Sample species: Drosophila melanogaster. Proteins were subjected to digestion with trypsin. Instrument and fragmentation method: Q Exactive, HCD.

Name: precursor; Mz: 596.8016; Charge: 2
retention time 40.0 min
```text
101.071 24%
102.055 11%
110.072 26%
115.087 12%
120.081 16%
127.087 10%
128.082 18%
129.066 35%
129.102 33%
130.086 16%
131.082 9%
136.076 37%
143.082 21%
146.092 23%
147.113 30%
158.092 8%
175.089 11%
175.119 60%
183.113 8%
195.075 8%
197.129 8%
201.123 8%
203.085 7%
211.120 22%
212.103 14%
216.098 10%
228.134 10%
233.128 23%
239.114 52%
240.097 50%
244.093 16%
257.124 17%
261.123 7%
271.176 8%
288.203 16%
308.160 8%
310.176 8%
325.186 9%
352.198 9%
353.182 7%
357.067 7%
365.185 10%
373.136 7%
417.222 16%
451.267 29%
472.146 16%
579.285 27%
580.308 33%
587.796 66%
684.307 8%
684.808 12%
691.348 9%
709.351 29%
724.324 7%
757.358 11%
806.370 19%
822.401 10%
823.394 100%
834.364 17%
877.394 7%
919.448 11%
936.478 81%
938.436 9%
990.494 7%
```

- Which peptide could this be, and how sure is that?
  QQINEEYLR
Match confidence: almost certain

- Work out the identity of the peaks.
  101.071 = a_1, 102.055 = imm(E), 136.076 = imm(Y), 158.092 = y_1-NH3, 175.119 = y_1, 216.098 = NE-CO internal, 228.134 = IN internal, 239.114 = b_2-H2O, 240.097 = b_2-NH3, 244.093 = NE internal, 257.124 = b_2, 271.176 = y_2-NH3, 288.203 = y_2, 352.198 = b_3-H2O, 353.182 = b_3-NH3, 373.136 = NEE internal, 451.267 = y_3, 580.308 = y_4, 587.796 = precursor-H2O(2+), 691.348 = y_5-H2O, 709.351 = y_5, 724.324 = b_6-H2O, 806.370 = y_6-NH3, 823.394 = y_6, 919.448 = y_7-NH3, 936.478 = y_7

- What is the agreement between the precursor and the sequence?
  A theoretical m/z of 596.8015 puts the error at +0.2 ppm.

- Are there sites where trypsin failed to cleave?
  Missed cleavages: none.